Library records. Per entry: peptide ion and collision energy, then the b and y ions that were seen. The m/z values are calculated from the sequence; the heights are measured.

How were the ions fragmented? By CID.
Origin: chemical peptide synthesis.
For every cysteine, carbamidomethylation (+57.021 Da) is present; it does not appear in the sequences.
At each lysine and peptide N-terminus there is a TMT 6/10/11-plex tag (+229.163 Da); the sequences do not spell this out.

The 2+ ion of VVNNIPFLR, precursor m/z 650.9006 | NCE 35
288.203(30) (y2);
329.239(390) (b1);
428.307(190) (b2);
435.271(20) (y3);
437.251(10) (y7^2);
532.324(410) (y4);
542.350(150) (b3);
645.408(70) (y5);
656.393(490) (b4);
759.451(100) (y6);
769.477(999) (b5);
866.530(20) (b6);
873.494(330) (y7);
972.562(719) (y8);
1013.598(200) (b7);
1126.682(230) (b8)

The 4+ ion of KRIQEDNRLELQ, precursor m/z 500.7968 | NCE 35
147.076(30) (y1);
260.160(20) (y2);
328.895(20) (b4^3);
372.268(70) (b2^2);
386.719(10) (y6^2);
389.203(10) (y3);
410.252(679) (b6^3);
428.810(90) (b3^2);
448.266(40) (b7^3);
471.920(20) (y11^3);
492.840(20) (b4^2);
537.995(100) (b9^3);
557.361(20) (b5^2);
572.783(60) (y9^2);
581.009(959) (b10^3);
587.428(20) (b1);
614.874(360) (b6^2);
618.704(999) (b11^3);
658.388(10) (y5);
671.896(30) (b7^2);
772.431(120) (y6);
871.010(10) (b10^2);
887.458(20) (y7)

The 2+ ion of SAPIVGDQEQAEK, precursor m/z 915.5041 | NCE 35
317.202(220) (b1);
376.276(400) (y1);
388.239(440) (b2);
485.292(90) (b3);
505.318(200) (y2);
576.355(230) (y3);
598.376(470) (b4);
616.820(50) (y9^2);
697.445(490) (b5);
704.414(290) (y4);
721.888(130) (y11^2);
754.466(120) (b6);
757.407(60) (y12^2);
833.457(170) (y5);
869.493(999) (b7);
961.515(819) (y6);
997.552(90) (b8);
1076.542(160) (y7);
1126.594(250) (b9);
1133.564(869) (y8);
1232.632(460) (y9);
1254.653(120) (b10);
1325.690(100) (b11);
1345.716(60) (y10);
1442.769(709) (y11);
1454.732(200) (b12);
1513.806(120) (y12)

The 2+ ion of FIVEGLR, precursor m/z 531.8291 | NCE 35
175.119(250) (y1);
288.203(20) (y2);
345.224(969) (y3);
377.239(350) (b1);
474.267(70) (y4);
490.323(380) (b2);
573.336(200) (y5);
589.391(470) (b3);
686.420(360) (y6);
718.434(999) (b4);
775.455(609) (b5);
888.539(320) (b6)

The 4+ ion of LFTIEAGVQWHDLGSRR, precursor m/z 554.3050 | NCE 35
175.119(10) (y1);
294.682(200) (y5^2);
342.846(10) (y8^3);
343.254(170) (b1);
352.196(80) (y6^2);
385.532(20) (y9^3);
418.555(110) (y10^3);
420.725(40) (y7^2);
437.562(120) (y11^3);
461.241(450) (y12^3);
475.274(20) (y4);
490.323(180) (b2);
513.765(290) (y8^2);
541.950(170) (y14^3);
575.632(40) (y15^3);
577.794(290) (y9^2);
588.358(40) (y5);
591.370(629) (b3);
624.655(10) (y16^3);
627.329(240) (y10^2);
655.839(939) (y11^2);
680.700(20) (b16^3);
691.358(769) (y12^2);
703.385(60) (y6);
704.454(470) (b4);
755.879(819) (y13^2);
756.414(999) (b11^2);
812.421(70) (y14^2);
813.927(200) (b12^2);
833.497(210) (b5);
904.534(30) (b6);
961.556(70) (b7);
1060.624(10) (b8)

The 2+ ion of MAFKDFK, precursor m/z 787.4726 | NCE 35
361.211(80) (b1);
376.276(70) (y1);
432.248(70) (b2);
468.791(10) (b4^2);
498.318(10) (y4^2);
523.344(879) (y2);
526.304(280) (b5^2);
571.852(40) (y5^2);
579.316(50) (b3);
599.838(20) (b6^2);
607.371(140) (y6^2);
638.371(100) (y3);
936.574(90) (b4);
995.629(80) (y4);
1051.601(999) (b5);
1142.697(90) (y5);
1198.669(50) (b6);
1213.734(130) (y6)

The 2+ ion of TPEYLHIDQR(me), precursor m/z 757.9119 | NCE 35
317.193(789) (y2);
331.218(230) (b1);
432.220(20) (y3);
485.763(90) (b6^2);
542.305(30) (b7^2);
544.280(20) (y8^2);
545.304(30) (y4);
557.313(90) (b3);
592.807(110) (y9^2);
599.819(80) (b8^2);
663.848(60) (b9^2);
682.363(70) (y5);
720.377(200) (b4);
795.447(40) (y6);
833.461(150) (b5);
958.510(100) (y7);
970.520(60) (b6);
1083.604(60) (b7);
1184.606(500) (y9);
1198.631(999) (b8);
1326.689(40) (b9)

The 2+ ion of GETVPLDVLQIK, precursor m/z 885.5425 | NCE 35
287.192(20) (b1);
376.276(150) (y1);
416.234(130) (b2);
472.803(60) (y6^2);
489.360(170) (y2);
517.282(310) (b3);
616.350(500) (b4);
617.418(170) (y3);
713.403(20) (b5);
730.502(120) (y4);
826.487(50) (b6);
829.571(380) (y5);
941.514(410) (b7);
944.598(70) (y6);
1040.583(90) (b8);
1057.682(20) (y7);
1153.667(140) (b9);
1154.735(999) (y8);
1253.803(80) (y9);
1281.725(130) (b10);
1354.851(80) (y10);
1394.809(100) (b11);
1483.893(10) (y11)

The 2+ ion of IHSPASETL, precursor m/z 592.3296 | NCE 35
233.150(84) (y2);
332.703(14) (b4^2);
343.254(28) (b1);
368.221(183) (b5^2);
411.737(84) (b6^2);
449.224(14) (y4);
476.258(647) (b7^2);
480.313(183) (b2);
526.782(999) (b8^2);
567.345(352) (b3);
617.314(183) (y6);
704.346(84) (y7);
735.435(211) (b5);
822.467(84) (b6);
841.405(28) (y8);
951.510(155) (b7)

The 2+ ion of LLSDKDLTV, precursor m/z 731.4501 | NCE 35
343.254(80) (b1);
456.338(60) (b2);
508.331(40) (b5^2);
543.370(30) (b3);
565.845(999) (b6^2);
622.387(290) (b7^2);
658.397(320) (b4);
672.911(280) (b8^2);
804.503(230) (y5);
919.530(30) (y6);
1006.562(100) (y7);
1119.646(120) (y8)

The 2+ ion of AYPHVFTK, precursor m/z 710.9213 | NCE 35
301.207(290) (b1);
376.276(200) (y1);
430.763(140) (y5^2);
464.271(619) (b2);
472.763(20) (b6^2);
477.323(180) (y2);
479.290(60) (y6^2);
523.287(20) (b7^2);
561.323(70) (b3);
624.392(500) (y3);
698.382(140) (b4);
723.460(170) (y4);
797.451(180) (b5);
860.519(100) (y5);
944.519(110) (b6);
957.572(999) (y6);
1045.567(80) (b7);
1120.635(110) (y7)